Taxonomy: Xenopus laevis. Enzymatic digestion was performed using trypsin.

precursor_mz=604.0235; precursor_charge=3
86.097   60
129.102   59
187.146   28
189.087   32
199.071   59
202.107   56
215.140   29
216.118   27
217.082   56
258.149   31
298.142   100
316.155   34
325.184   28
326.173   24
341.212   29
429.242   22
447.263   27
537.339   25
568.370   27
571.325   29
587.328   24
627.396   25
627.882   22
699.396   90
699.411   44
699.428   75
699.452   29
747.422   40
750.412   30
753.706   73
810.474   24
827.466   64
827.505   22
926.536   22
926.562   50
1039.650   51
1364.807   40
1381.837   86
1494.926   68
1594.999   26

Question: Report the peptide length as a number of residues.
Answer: Length: 16 residues.

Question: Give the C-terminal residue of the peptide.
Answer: K = lysine.

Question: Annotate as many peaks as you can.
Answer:
mz,ion
86.097,L/I immonium
129.102,y1-H2O
187.146,int TI-CO
189.087,a2
199.071,b2-H2O
215.140,int TI
217.082,b2
298.142,b3-H2O
316.155,b3
341.212,y6-H2O++
429.242,b4
568.370,y10-NH3++
627.396,y11++
699.411,y6
810.474,y7-NH3
827.466,y7
926.536,y8
1039.650,y9
1364.807,y12-NH3
1381.837,y12
1494.926,y13

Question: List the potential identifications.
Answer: DTVIQTILVQPEGIRK [confident, 99%]